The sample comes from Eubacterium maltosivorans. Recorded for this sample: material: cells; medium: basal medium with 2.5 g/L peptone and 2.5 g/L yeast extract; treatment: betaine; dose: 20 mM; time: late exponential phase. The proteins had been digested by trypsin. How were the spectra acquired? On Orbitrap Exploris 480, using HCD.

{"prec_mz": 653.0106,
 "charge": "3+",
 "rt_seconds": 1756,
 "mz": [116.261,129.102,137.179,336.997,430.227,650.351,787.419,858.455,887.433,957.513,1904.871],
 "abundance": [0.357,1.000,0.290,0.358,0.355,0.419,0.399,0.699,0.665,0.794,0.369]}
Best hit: KMAEAGADILVAHMGLTTK (confidence 0.90)
PTMs: none
Molecular formula: C84H145N23O26S2
Monoisotopic mass: 1956.0173 Da
Bonds covered: 5 of 18
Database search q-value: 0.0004
Protein match: Phosphoenolpyruvate hydrolase family protein (CPZ25_011260, A0A4P9C8R2)
Position in protein: 171-189
Taxon: Eubacterium maltosivorans
Order not fixed by the main ion series: K1-I9, M14-K19
Peak assignments:
  650.351 y6
  787.419 y7
  858.455 y8
  957.513 y9
  887.433 b9
  129.102 y1-H2O